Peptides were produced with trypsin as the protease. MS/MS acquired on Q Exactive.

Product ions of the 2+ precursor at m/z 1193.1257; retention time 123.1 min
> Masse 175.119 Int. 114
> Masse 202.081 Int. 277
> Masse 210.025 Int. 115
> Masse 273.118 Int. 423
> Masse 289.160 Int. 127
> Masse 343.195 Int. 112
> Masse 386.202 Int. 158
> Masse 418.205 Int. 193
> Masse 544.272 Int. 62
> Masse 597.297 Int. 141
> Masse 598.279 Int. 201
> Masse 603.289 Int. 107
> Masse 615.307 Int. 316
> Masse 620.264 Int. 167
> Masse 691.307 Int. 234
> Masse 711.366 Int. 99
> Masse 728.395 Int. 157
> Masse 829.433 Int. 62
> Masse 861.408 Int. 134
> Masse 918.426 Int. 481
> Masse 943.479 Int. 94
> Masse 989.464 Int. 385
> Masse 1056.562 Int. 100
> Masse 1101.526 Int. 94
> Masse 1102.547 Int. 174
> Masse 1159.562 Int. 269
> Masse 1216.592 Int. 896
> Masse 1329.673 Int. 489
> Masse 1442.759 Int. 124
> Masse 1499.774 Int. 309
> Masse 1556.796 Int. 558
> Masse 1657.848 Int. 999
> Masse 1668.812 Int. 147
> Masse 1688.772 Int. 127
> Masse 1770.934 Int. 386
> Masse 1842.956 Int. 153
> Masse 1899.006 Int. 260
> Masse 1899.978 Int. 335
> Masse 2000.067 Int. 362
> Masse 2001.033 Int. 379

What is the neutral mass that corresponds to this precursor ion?
2384.237 Da = 2 × (m/z − 1.00728).

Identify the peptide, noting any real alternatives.
NSAITGAITGGLLGGLAGGLASDENR
Confidence in the match: high

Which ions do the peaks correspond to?
175.119 -> y1, 202.081 -> b2, 273.118 -> b3, 289.160 -> y2, 343.195 -> int(AITG), 386.202 -> b4, 418.205 -> y3, 544.272 -> b6, 597.297 -> b7-H2O, 598.279 -> b7-NH3, 615.307 -> b7, 620.264 -> y5, 691.307 -> y6, 711.366 -> b8-NH3, 728.395 -> b8, 829.433 -> b9, 861.408 -> y8, 918.426 -> y9, 943.479 -> b11, 989.464 -> y10, 1056.562 -> b12, 1102.547 -> y11, 1159.562 -> y12, 1216.592 -> y13, 1329.673 -> y14, 1442.759 -> y15, 1499.774 -> y16, 1556.796 -> y17, 1657.848 -> y18, 1770.934 -> y19, 1899.006 -> y21

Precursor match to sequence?
From the calculated m/z, 1193.1221, an error of +3.1 ppm follows.

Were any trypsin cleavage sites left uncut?
No, none.